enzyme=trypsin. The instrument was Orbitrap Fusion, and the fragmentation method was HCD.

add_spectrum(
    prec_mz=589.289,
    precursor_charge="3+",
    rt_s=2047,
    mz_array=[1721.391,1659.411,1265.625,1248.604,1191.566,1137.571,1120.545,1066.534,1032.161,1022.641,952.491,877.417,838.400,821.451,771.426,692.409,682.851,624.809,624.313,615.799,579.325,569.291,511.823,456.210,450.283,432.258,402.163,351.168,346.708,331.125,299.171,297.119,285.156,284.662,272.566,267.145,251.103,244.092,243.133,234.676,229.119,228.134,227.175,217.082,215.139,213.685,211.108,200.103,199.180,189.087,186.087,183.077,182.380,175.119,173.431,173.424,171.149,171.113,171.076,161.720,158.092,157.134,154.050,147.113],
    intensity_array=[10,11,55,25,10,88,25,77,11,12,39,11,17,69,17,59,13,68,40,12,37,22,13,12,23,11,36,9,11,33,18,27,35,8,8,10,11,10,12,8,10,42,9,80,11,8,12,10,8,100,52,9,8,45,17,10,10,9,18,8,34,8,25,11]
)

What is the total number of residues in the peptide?
15 residues long.

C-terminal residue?
Arginine, symbol R.

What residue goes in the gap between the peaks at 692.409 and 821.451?
The observed gap, 129.042, agrees with the residue mass of glutamate (E), 129.043.

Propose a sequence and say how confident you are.
SENAVQANMELEFKR
Chance of being right: 0.99

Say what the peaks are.
189.087 a2
1137.571 y9
217.082 b2
1066.534 y8
821.451 y6
624.809 y10-NH3++
692.409 y5
1265.625 y10
186.087 int NA
175.119 y1
228.134 int VQ
624.313 y10-H2O++
952.491 y7
579.325 y4
402.163 b4
285.156 int NAV
158.092 y1-NH3
331.125 b3
1120.545 y9-NH3
1248.604 y10-NH3
450.283 y3
569.291 y9++
299.171 int AVQ
682.851 y11++
243.133 int EL
346.708 y5++
215.139 int EL-CO
244.092 int EN
200.103 int QA
171.113 int AV

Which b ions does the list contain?
b2, b3 and b4.

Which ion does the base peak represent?
Ion: a2. m/z: 189.087. Corresponds to the first 2 residues (SE), charge 1+, minus CO.

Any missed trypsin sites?
1 left uncut: after K14.